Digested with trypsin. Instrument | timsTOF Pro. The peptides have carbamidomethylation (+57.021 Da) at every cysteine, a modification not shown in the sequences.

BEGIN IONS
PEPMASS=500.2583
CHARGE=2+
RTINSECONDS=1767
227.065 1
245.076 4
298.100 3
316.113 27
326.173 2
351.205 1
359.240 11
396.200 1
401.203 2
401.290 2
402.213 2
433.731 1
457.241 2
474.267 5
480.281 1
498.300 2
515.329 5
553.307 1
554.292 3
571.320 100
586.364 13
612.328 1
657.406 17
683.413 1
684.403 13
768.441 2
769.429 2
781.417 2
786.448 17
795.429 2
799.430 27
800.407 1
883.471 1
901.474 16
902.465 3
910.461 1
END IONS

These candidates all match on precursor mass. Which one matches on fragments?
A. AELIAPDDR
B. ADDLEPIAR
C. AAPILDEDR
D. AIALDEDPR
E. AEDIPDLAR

Option E, AEDIPDLAR. How many b and y ions match? 2 for A, 1 for B, 0 for C, 0 for D and 6 for E.

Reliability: 99%
What each peak is: 571.320 (y5), 316.113 (b3), 799.430 (y7), 684.403 (y6), 359.240 (y3), 474.267 (y4), 245.076 (int(ED)), 554.292 (y5-17), 298.100 (b3-18), 326.173 (int(DIP)), 457.241 (y4-17), 781.417 (y7-18), 553.307 (y5-18), 910.461 (y8-18), 227.065 (int(ED-18))
Probably co-isolated: VDEAANLLR (2+), giving 401.290 (y3), 515.329 (y4), 586.364 (y5), 657.406 (y6), 786.448 (y7), 901.474 (y8)